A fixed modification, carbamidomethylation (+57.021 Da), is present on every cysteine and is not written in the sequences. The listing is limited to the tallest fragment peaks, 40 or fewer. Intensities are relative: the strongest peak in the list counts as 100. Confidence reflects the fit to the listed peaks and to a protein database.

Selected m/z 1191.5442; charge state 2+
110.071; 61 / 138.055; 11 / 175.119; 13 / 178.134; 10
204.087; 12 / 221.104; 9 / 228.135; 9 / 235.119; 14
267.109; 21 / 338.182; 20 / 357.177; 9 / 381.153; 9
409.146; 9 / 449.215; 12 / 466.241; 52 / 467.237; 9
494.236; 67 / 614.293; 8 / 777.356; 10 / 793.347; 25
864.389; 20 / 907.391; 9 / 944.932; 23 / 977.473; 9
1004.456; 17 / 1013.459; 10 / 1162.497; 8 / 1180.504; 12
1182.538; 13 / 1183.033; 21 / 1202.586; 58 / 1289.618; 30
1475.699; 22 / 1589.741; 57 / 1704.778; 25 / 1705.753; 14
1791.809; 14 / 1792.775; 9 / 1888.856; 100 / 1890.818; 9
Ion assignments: y1 at 175.119, y2 at 338.182, y4 at 614.293, y5 at 777.356, y6 at 864.389, y7 at 977.473, y9 at 1202.586, y10 at 1289.618, y11 at 1475.699, y12 at 1589.741, y13 at 1704.778, y14 at 1791.809, y15 at 1888.856, y15^2 at 944.932, y16^2 at 1013.459, b2 at 228.135, b3 at 357.177, b4 at 494.236, b7 at 793.347, b8 at 907.391, b10 at 1180.504, y3-18 at 449.215, y16-18^2 at 1004.456, b10-18 at 1162.497, a4 at 466.241, prec-18^2 at 1182.538, prec-17^2 at 1183.033, internal-HP at 235.119, internal-EH at 267.109, internal-NEH at 381.153, imm H at 110.071
Hits:
* LNEHPSN[Deamidated]NWSPQLSYFEYR, high, 99%
Mods: deamidation on N7 | Calculated monoisotopic mass: 2381.0713 Da | Backbone bonds with an ion: 15 of 18 | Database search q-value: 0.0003 | Source protein: Laminin subunit gamma-2 (LAMC2, Q13753) | Residues: 319-337 | Stretches of unproven order: L1-N2, P11-Q12, F16-E17

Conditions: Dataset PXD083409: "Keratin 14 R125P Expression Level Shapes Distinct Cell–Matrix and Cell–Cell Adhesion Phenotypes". The sample material stems from Homo sapiens. Sample details: material: integrin adhesion complexes from keratinocytes; time: 72 h culture; extract: DTBP-crosslinked integrin adhesion complex isolation, in-gel trypsin digestion. The digest was prepared with trypsin. Acquisition was done on Q Exactive HF.